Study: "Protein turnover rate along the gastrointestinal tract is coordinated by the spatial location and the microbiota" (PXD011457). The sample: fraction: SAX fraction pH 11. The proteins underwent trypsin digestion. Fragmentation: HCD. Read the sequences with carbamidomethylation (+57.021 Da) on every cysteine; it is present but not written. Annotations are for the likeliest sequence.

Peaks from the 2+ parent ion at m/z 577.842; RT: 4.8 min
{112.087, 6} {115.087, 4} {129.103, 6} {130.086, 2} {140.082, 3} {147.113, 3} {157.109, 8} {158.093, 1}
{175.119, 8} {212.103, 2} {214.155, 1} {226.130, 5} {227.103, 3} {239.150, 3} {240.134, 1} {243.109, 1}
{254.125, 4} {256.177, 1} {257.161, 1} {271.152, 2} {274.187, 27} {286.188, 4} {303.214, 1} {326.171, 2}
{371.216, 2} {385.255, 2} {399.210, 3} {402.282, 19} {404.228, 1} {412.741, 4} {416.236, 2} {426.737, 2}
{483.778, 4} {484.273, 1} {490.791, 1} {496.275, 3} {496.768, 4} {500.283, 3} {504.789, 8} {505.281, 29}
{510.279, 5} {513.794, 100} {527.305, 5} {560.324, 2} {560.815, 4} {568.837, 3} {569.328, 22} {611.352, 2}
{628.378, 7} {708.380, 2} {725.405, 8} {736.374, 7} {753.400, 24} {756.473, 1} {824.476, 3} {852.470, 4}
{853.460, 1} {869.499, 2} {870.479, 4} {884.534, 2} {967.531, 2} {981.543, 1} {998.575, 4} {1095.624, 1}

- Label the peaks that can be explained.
  y1 +K (147.113) | y2 +R (303.214) | y3 +V (402.282) | y5 +PE (628.378) | y6 +K (756.473) | y7 +Q (884.534) | y8 +N (998.575) | b2 +RN (271.152) | b3 +Q (399.210) | b4 +K (527.305) | b6 +PE (753.400) | b7 +V (852.470) | b7++ (426.737) | b8++ +R (504.789) | y1-H2O (129.103) | y1-NH3 (130.086) | y2-NH3 (286.188) | y3-NH3 (385.255) | y4-H2O++ (257.161) | y5-NH3 (611.352) | y8-NH3 (981.543) | b2-NH3 (254.125) | b4-NH3 (510.279) | b6-NH3 (736.374) | b8-NH3++ (496.275) | a3 (371.216) | a6 (725.405) | a7 (824.476) | precursor-H2O++ (568.837) | precursor-NH3++ (569.328) | internal PEV (326.171) | R-NH3 immonium (112.087)

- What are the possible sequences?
  RNQKPEVRK (0.99)

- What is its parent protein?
  Large ribosomal subunit protein eL24 (Rpl24, Q8BP67), residues 94 to 102.

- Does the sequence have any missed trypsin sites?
  Yes: after R1 and R8 (2 in all).

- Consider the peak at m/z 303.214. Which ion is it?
  m/z 303.214: y2, the last 2 residues (RK), charge 1+.

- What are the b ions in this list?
  b2, b3, b4, b6, b7 and b8.